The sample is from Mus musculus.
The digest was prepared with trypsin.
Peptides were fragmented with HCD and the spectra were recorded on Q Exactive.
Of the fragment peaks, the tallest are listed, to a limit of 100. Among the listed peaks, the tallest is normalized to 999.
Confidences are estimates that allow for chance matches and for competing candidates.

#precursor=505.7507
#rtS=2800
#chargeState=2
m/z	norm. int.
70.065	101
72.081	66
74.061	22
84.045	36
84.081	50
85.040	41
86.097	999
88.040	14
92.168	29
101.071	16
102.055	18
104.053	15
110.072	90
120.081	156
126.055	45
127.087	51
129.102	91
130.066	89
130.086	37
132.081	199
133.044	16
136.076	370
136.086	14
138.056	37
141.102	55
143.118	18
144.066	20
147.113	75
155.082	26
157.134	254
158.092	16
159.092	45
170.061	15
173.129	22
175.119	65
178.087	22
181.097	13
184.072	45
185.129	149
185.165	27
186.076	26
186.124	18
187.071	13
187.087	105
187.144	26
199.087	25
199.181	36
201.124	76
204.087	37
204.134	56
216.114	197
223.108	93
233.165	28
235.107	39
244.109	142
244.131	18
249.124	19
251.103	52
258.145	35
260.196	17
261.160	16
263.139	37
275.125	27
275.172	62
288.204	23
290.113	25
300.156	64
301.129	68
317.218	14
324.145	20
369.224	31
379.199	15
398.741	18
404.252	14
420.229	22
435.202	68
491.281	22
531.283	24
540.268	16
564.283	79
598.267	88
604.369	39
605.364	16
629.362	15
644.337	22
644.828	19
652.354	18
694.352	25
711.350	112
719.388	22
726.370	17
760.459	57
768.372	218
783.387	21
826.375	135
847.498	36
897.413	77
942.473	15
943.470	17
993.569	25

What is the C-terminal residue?
That is lysine (K).

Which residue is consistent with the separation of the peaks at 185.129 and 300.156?
The step is 115.027; aspartate (D) has residue mass 115.027 and matches it.

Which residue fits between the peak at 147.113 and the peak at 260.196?
Delta = 113.083; match: leucine or isoleucine (L/I) (residue mass 113.084).

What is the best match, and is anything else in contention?
LADFGSC[Carbamidomethyl]LK - 0.99

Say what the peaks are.
K-NH3 immonium 84.081
L/I immonium 86.097
D immonium 88.040
F immonium 120.081
y1-H2O 129.102
y1-NH3 130.086
C(cam) immonium 133.044
y1 147.113
a2 157.134
b2 185.129
y2 260.196
b3 300.156
y3 420.229
y5 564.283
y6 711.350
y7 826.375
y8 897.413

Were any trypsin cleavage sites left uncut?
Zero.